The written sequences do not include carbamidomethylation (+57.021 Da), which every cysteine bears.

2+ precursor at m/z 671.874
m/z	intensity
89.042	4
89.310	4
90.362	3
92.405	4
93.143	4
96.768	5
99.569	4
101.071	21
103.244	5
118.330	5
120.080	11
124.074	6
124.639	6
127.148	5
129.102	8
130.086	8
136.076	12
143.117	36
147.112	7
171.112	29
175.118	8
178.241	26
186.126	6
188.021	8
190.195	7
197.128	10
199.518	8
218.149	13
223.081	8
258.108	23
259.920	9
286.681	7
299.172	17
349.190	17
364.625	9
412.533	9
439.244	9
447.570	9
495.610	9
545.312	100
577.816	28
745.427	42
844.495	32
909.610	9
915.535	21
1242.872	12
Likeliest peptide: GIQEAVSIPVMAK
Match probability: 99%
Alternatives: none in contention
Molecular formula: C59H103N15O18S
Explained intensity: 64%
Backbone bonds with an ion: 9 of 12
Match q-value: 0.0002
Order not fixed by the main ion series: G1-I2, S7-I8, P9-V10
Fragment ions: {"Q immonium": 101.07, "y1-H2O": 129.10, "y1-NH3": 130.09, "a2": 143.12, "y1": 147.11, "b2": 171.11, "PV internal": 197.13, "y2": 218.15, "QE internal": 258.11, "b3": 299.17, "y3": 349.19, "y5": 545.31, "y11-H2O^2+": 577.82, "y7": 745.43, "y8": 844.50, "y9": 915.54}

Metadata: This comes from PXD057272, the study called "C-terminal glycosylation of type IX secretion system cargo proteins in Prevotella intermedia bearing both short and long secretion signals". The biological source of the sample is Prevotella intermedia ATCC 25611 = DSM 20706. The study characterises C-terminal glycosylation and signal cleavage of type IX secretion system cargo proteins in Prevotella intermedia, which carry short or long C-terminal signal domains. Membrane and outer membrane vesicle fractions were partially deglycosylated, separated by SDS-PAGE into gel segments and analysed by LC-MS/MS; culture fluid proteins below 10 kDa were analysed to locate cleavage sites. Conditions of this sample: strain: ATCC 25611; medium: brain-heart infusion and tryptic soy broth with hemin, vitamin K and cysteine; time: 24 h growth. The protease here was trypsin. Mass spectrometer used: Orbitrap Fusion Lumos.